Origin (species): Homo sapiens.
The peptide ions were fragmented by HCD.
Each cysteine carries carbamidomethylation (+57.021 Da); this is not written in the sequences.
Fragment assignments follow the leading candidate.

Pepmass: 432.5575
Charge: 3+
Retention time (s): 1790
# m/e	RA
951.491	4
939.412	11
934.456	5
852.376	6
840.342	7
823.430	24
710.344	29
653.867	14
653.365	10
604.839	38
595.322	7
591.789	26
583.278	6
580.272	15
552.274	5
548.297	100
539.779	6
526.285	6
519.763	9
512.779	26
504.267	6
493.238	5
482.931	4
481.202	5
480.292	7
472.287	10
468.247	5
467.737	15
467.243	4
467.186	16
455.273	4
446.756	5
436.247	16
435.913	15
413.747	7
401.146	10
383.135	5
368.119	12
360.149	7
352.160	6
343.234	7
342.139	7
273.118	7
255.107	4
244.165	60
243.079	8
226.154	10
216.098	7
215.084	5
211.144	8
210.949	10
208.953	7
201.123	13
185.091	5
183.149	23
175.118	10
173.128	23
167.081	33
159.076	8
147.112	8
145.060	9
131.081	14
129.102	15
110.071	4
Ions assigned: 244.165 [y2]; 710.344 [y6]; 591.789 [y11(2+)]; 823.430 [y7]; 173.128 [a2]; 467.186 [int DDHV]; 129.102 [y1-18]; 467.737 [y8-17(2+)]; 201.123 [b2]; 368.119 [int DDH]; 226.154 [y2-18]; 519.763 [y9(2+)]; 147.112 [y1]; 595.322 [y5]; 343.234 [y3]; 273.118 [int GSQ]; 480.292 [y4]; 360.149 [int SGSQ]; 352.160 [int DHV]; 583.278 [y11-17(2+)]; 934.456 [y8-17]; 481.202 [int IDDH]; 467.243 [y8-18(2+)]; 110.071 [H immonium]; 255.107 [int GSQ-18]; 951.491 [y8]
Sequence: LSGSQIDDHVPK
Confidence: very strong, 99%
Molecular formula: C55H90N16O20
Intensity explained: 40%
Bonds covered: 11 of 11
Organism: Homo sapiens
Neutral mass: 1294.651 Da
Order taken from the database: none